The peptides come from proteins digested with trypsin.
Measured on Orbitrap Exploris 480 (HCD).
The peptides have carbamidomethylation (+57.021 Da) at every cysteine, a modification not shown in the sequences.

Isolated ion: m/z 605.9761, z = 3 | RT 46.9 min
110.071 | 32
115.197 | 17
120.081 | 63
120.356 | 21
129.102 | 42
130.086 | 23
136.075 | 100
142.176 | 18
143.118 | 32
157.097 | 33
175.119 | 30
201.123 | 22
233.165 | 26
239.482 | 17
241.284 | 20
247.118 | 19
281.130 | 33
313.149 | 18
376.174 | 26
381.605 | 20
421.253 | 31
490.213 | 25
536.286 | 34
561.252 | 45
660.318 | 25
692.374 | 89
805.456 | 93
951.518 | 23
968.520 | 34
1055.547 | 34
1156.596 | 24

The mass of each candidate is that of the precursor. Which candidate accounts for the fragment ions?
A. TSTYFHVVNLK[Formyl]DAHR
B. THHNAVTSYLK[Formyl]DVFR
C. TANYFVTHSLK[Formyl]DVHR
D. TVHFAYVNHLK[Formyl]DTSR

B, that is, THHNAVTSYLK[Formyl]DVFR.

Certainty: probable, 90%
Labelled peaks:
mz,ion
110.071,Imm-H
120.081,Imm-F
136.075,Imm-Y
175.119,y1
201.123,int VT
281.130,b5^2+
376.174,b3
421.253,y3
490.213,b4
536.286,y4
561.252,b5
660.318,b6
692.374,y5
805.456,y6
968.520,y7
1055.547,y8
1156.596,y9